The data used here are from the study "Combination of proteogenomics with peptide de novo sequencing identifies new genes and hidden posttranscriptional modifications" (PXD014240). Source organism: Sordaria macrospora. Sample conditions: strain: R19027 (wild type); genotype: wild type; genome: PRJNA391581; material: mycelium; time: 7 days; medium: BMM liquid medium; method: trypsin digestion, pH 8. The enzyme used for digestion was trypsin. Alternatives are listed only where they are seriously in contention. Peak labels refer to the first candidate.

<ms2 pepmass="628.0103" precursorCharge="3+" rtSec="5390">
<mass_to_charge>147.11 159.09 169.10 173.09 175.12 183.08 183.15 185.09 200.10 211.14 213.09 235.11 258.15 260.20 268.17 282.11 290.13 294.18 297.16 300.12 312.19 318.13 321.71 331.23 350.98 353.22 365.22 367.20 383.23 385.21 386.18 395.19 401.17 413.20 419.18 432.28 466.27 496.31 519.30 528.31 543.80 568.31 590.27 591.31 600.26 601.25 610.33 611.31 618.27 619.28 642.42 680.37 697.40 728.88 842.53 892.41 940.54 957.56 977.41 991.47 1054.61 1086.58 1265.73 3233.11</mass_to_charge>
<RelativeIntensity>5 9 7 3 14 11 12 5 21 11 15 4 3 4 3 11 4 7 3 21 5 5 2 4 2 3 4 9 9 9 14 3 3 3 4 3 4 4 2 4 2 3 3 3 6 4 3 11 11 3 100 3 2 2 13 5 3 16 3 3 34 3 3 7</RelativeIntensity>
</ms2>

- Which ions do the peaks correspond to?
  y(1) = 147.11, y(2) = 260.20, y(3) = 331.23, y(4) = 432.28, y(6) = 642.42, y(6)++ = 321.71, y(8) = 842.53, y(9) = 957.56, y(10) = 1054.61, b(2) = 200.10, b(3) = 386.18, b(5) = 618.27, y(9)-NH3 = 940.54, y(10)-NH3++ = 519.30, b(2)-NH3 = 183.08, b(5)-H2O = 600.26, int. TA = 173.09, int. PL-CO = 183.15, int. PD-CO = 185.09, int. PL = 211.14, int. PD = 213.09, int. PDS-H2O = 282.11, int. WM-CO = 290.13, int. TPL-H2O = 294.18, int. PDS = 300.12, int. TPL = 312.19, int. WM = 318.13, int. PLTA = 383.23, int. LPDS = 413.20, int. WMT = 419.18, int. PLTAL = 496.31, immonium W = 159.09

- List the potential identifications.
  {"AQWMTPLPDSIPLTALK": "near certain, 99%"}